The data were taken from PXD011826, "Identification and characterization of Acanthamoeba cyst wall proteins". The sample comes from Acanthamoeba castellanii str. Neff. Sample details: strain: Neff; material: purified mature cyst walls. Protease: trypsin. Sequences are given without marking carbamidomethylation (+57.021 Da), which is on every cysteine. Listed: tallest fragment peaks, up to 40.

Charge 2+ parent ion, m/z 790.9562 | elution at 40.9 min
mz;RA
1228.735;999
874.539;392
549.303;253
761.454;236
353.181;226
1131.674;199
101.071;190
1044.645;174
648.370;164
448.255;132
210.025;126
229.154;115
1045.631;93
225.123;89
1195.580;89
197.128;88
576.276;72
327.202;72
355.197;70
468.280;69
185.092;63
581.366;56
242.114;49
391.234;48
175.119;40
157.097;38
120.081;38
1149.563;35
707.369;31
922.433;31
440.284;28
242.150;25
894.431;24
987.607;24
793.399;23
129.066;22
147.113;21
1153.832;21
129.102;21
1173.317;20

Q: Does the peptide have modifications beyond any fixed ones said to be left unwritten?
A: Yes, this peptide has cyclisation to pyroglutamate on the N-terminus.

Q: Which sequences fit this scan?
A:
1. (-17.03)-QLQPSGLLLVTGPFK: 99%

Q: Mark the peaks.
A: 101.07 Q immonium | 120.08 F immonium | 129.10 y1-H2O+ | 147.11 y1+ | 157.10 int. PS-CO | 185.09 int. PS | 197.13 a2+ | 225.12 b2+ | 242.11 int. PSG | 242.15 int. LQ | 353.18 b3+ | 355.20 int. PSGL | 391.23 y3+ | 448.26 y4+ | 468.28 int. PSGLL | 549.30 y5+ | 576.28 b6-H2O+ | 581.37 int. PSGLLL | 648.37 y6+ | 707.37 b7+ | 761.45 y7+ | 874.54 y8+ | 1044.65 y10+ | 1131.67 y11+ | 1228.74 y12+

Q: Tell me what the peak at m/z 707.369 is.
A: Ion b7+ is the peak at m/z 707.369: the first 7 residues (QLQPSGL), charge 1+.

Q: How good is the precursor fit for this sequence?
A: Error in ppm: +0.3 (calculated m/z 790.9560).

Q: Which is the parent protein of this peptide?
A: Large ribosomal subunit protein eL6 (ACA1_369520, L8GY75), residues 122 to 136.

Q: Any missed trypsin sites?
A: Missed cleavages: none.